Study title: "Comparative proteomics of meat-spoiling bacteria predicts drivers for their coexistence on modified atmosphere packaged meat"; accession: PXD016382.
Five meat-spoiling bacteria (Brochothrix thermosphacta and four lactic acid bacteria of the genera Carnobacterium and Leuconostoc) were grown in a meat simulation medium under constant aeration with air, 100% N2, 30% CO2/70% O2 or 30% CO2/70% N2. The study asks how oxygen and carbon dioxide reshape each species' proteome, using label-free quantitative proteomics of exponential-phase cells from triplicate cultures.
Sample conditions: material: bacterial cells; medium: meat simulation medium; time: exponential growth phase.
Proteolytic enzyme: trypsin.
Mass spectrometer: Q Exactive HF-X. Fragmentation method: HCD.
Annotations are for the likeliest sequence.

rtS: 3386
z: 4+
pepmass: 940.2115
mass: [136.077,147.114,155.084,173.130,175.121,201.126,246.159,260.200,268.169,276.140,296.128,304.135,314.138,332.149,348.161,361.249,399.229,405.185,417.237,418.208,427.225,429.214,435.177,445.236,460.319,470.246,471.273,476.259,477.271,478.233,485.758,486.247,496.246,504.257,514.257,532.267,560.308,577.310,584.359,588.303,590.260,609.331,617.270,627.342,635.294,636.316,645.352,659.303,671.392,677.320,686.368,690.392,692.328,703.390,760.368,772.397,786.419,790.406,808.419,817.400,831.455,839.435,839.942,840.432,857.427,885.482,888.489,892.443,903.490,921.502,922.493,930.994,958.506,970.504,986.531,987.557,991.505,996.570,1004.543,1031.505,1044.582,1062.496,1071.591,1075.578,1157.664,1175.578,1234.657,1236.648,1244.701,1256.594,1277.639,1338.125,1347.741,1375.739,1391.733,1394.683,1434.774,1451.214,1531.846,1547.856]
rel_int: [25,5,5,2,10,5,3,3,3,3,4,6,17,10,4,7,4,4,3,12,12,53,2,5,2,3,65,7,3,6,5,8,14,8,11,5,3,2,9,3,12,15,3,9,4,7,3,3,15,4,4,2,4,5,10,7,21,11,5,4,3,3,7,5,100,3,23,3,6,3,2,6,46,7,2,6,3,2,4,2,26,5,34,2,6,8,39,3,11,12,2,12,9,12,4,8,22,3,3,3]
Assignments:
y_1: 175.121
y_4: 418.208
y_6: 590.260
y_8: 760.368
y_9: 857.427
y_9++: 429.214
y_10: 970.504
y_10++: 485.758
y_20++: 1031.505
b_6: 636.316
b_10: 1062.496
b_11: 1175.578
b_11++: 588.303
b_24++: 1256.594
b_25++: 1338.125
b_26++: 1394.683
b_27++: 1451.214
internal IPG: 268.169
immonium Y: 136.077
Possible identities: {"AVQEAHPDVDIYTGSLDDGLDKN(+0.98)GYIIPGLGDAGDR": "leaning, 75%"}
Precursor neutral mass: 3756.817 Da